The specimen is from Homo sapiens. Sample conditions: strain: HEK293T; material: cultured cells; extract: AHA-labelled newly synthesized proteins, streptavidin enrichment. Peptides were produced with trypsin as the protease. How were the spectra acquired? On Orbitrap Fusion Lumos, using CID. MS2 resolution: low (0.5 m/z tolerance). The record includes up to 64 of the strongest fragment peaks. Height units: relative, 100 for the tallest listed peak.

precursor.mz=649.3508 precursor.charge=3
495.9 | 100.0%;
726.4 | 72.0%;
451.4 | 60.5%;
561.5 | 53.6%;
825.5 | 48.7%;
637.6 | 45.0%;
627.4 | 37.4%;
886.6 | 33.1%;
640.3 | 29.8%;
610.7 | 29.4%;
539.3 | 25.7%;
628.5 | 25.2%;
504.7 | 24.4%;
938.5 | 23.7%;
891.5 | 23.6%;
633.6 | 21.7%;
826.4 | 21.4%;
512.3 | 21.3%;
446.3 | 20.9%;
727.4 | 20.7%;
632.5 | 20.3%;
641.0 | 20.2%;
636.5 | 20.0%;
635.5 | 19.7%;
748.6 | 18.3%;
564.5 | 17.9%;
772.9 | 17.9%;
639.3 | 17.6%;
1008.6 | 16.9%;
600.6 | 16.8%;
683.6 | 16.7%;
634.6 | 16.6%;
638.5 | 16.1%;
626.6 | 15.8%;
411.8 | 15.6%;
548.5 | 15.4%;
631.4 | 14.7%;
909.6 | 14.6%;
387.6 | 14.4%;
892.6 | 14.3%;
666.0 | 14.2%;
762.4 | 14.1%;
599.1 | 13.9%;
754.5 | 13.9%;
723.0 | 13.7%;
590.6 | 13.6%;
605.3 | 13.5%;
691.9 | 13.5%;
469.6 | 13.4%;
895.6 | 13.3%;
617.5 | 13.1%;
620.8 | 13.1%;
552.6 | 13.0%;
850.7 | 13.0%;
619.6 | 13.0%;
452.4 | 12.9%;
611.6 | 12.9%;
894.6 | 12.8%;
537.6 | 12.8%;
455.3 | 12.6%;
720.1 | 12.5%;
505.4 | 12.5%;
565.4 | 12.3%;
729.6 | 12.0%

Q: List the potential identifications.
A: (tmtpro)-SFPWSVLVVDEAHR, confident, 99%

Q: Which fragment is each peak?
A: y(4) (512.3), b(2) (539.3), b(7)++ (561.5), y(5) (627.4), y(6) (726.4), y(6) M+1 (727.4), y(7) (825.5), y(7) M+1 (826.4), b(13)++ (886.6), b(5)-H2O (891.5), b(5)-H2O M+1 (892.6), y(8) (938.5), b(6) (1008.6)

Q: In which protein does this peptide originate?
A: Chromodomain-helicase-DNA-binding protein 1-like (CHD1L, Q86WJ1), residues 165 to 178.

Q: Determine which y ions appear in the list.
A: y4, y5, y6, y7 and y8.